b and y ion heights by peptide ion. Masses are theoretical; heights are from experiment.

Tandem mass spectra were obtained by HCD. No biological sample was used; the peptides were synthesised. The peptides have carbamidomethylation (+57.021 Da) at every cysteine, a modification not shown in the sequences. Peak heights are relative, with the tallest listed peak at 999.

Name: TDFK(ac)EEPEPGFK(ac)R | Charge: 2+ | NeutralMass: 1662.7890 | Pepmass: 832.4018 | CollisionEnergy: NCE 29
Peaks
175.119: 50 "y1"
217.082: 60 "b2"
345.224: 50 "y2"
364.150: 40 "b3"
492.293: 10 "y3"
534.256: 150 "b4"
549.314: 20 "y4"
646.367: 490 "y5"
650.830: 30 "y10^2+"
663.298: 110 "b5"
724.364: 30 "y11^2+"
775.410: 30 "y6"
792.341: 80 "b6"
872.462: 999 "y7"
1001.505: 340 "y8"
1018.436: 30 "b8"
1130.548: 390 "y9"
1300.653: 70 "y10"
1447.722: 10 "y11"
$$$$

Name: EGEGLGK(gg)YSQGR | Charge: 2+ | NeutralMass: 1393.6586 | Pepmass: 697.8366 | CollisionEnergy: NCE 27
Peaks
175.119: 40 "y1"
187.071: 110 "b2"
232.140: 190 "y2"
316.114: 50 "b3"
360.199: 120 "y3"
373.135: 70 "b4"
426.720: 20 "y6^2+"
447.231: 400 "y4"
455.230: 100 "y7^2+"
486.219: 70 "b5"
511.773: 100 "y8^2+"
540.283: 280 "y9^2+"
543.241: 20 "b6"
604.805: 110 "y10^2+"
610.294: 669 "y5"
633.315: 160 "y11^2+"
785.379: 110 "b7"
852.432: 190 "y6"
909.454: 999 "y7"
948.442: 50 "b8"
1022.538: 100 "y8"
1035.474: 20 "b9"
1079.559: 170 "y9"
1163.533: 20 "b10"
1208.602: 10 "y10"
$$$$

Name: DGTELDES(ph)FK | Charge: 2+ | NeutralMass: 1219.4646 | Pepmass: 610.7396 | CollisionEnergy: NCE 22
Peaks
147.113: 90 "y1"
173.056: 80 "b2"
274.103: 410 "b3"
294.181: 90 "y2"
403.146: 260 "b4"
461.180: 150 "y3"
516.230: 300 "b5"
524.715: 360 "y8^2+"
590.222: 110 "y4"
631.257: 70 "b6"
705.249: 869 "y5"
760.300: 40 "b7"
818.333: 999 "y6"
947.376: 569 "y7"
1048.423: 80 "y8"
$$$$

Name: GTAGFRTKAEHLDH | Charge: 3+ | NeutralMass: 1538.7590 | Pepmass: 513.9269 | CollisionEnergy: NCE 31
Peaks
156.077: 440 "y1"
159.076: 210 "b2"
261.127: 70 "y4^2+"
271.104: 190 "y2"
287.135: 20 "b4"
325.648: 20 "y5^2+"
361.167: 70 "y6^2+"
384.188: 90 "y3"
445.746: 50 "b9^2+"
510.267: 30 "b10^2+"
521.247: 90 "y4"
553.789: 30 "y9^2+"
578.797: 150 "b11^2+"
627.323: 90 "y10^2+"
635.339: 70 "b12^2+"
650.289: 50 "y5"
655.834: 529 "y11^2+"
691.352: 999 "b7"
692.852: 290 "b13^2+"
721.326: 70 "y6"
819.447: 50 "b8"
890.484: 20 "b9"
1019.527: 20 "b10"
1156.586: 20 "b11"
$$$$

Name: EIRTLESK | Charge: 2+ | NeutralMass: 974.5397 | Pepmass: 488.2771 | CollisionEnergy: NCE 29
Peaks
147.113: 410 "y1"
234.145: 909 "y2"
243.134: 20 "b2"
363.187: 40 "y3"
399.235: 50 "b3"
423.756: 400 "y7^2+"
500.283: 50 "b4"
577.319: 40 "y5"
613.367: 220 "b5"
733.420: 70 "y6"
742.409: 999 "b6"
829.441: 270 "b7"
$$$$

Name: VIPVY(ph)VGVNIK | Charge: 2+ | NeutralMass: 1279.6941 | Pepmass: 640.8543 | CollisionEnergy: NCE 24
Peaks
213.160: 30 "b2"
534.778: 999 "y9^2+"
872.428: 10 "y7"
1068.549: 90 "y9"
$$$$

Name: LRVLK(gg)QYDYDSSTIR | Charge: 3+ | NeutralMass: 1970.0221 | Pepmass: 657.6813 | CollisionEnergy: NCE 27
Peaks
175.119: 120 "y1"
270.192: 120 "b2"
362.745: 200 "b5^2+"
369.261: 80 "b3"
389.251: 60 "y3"
421.206: 20 "y7^2+"
426.774: 190 "b6^2+"
476.283: 180 "y4"
482.345: 619 "b4"
508.306: 200 "b7^2+"
560.251: 110 "y9^2+"
563.315: 609 "y5"
565.819: 380 "b8^2+"
624.281: 30 "y10^2+"
647.351: 150 "b9^2+"
678.342: 939 "y6"
704.865: 120 "b10^2+"
724.483: 300 "b5"
745.350: 130 "y11^2+"
748.381: 30 "b11^2+"
841.405: 989 "y7"
852.541: 260 "b6"
929.476: 70 "y14^2+"
956.432: 999 "y8"
1015.605: 50 "b7"
1119.495: 559 "y9"
1130.632: 120 "b8"
1247.554: 110 "y10"
$$$$

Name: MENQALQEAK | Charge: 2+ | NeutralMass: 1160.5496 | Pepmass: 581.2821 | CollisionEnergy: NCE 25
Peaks
147.113: 140 "y1"
218.150: 200 "y2"
261.090: 789 "b2"
347.193: 200 "y3"
375.133: 170 "b3"
394.219: 20 "y7^2+"
451.241: 260 "y8^2+"
475.251: 320 "y4"
503.192: 150 "b4"
515.762: 100 "y9^2+"
574.229: 150 "b5"
588.335: 470 "y5"
659.372: 669 "y6"
687.313: 80 "b6"
787.431: 250 "y7"
815.372: 30 "b7"
901.474: 999 "y8"
944.414: 40 "b8"
1015.451: 40 "b9"
1030.516: 240 "y9"
$$$$

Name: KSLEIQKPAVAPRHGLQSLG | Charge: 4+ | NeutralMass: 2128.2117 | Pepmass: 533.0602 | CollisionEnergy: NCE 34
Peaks
189.123: 820 "y2"
216.134: 143 "b2"
276.155: 107 "y3"
329.218: 71 "b3"
458.261: 250 "b4"
462.779: 107 "b8^2+"
482.770: 36 "y9^2+"
498.298: 143 "b9^2+"
519.307: 71 "b14^3+"
538.314: 392 "b15^3+"
547.832: 107 "b10^2+"
571.345: 321 "b5"
576.009: 963 "b16^3+"
583.351: 143 "b11^2+"
618.695: 999 "b17^3+"
638.702: 107 "y18^3+"
647.706: 642 "b18^3+"
651.867: 143 "y13^2+"
699.404: 250 "b6"
806.968: 143 "b15^2+"
827.499: 214 "b7"
863.510: 392 "b16^2+"
927.539: 71 "b17^2+"
964.532: 36 "y9"
1027.597: 71 "b19^2+"
$$$$

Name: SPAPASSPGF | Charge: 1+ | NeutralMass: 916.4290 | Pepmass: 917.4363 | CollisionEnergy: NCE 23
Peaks
256.129: 50 "b3"
320.160: 90 "y3"
353.182: 30 "b4"
407.193: 80 "y4"
424.219: 210 "b5"
511.251: 180 "b6"
598.283: 979 "b7"
662.314: 999 "y7"
695.336: 30 "b8"
733.352: 320 "y8"
752.357: 170 "b9"
830.404: 30 "y9"
$$$$

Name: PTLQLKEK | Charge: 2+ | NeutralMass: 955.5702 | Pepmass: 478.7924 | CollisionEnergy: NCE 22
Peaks
147.113: 320 "y1"
199.108: 509 "b2"
276.155: 70 "y2"
404.250: 100 "y3"
430.266: 240 "y7^2+"
440.250: 90 "b4"
517.334: 210 "y4"
553.334: 100 "b5"
645.393: 310 "y5"
681.429: 100 "b6"
758.477: 999 "y6"
810.472: 460 "b7"
859.525: 739 "y7"
$$$$

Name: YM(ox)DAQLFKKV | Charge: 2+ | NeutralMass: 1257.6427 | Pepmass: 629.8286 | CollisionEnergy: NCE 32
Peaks
246.181: 805 "y2"
311.106: 438 "b2"
374.276: 438 "y3"
426.133: 357 "b3"
497.170: 102 "b4"
521.345: 275 "y4"
548.297: 398 "y9^2+"
571.289: 92 "b9^2+"
625.229: 204 "b5"
634.429: 153 "y5"
738.313: 153 "b6"
762.487: 143 "y6"
833.524: 326 "y7"
885.381: 102 "b7"
948.551: 999 "y8"
1095.587: 214 "y9"
$$$$

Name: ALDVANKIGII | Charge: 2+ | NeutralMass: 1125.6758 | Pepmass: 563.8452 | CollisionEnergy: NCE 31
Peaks
132.102: 250 "y1"
185.128: 509 "b2"
245.186: 70 "y2"
300.155: 999 "b3"
302.207: 20 "y3"
399.224: 110 "b4"
413.245: 60 "b8^2+"
414.271: 20 "y8^2+"
415.292: 30 "y4"
441.756: 20 "b9^2+"
470.261: 70 "b5"
543.386: 100 "y5"
584.304: 30 "b6"
657.429: 240 "y6"
712.399: 40 "b7"
728.466: 599 "y7"
825.483: 80 "b8"
827.535: 160 "y8"
882.504: 350 "b9"
942.562: 400 "y9"
995.588: 100 "b10"
$$$$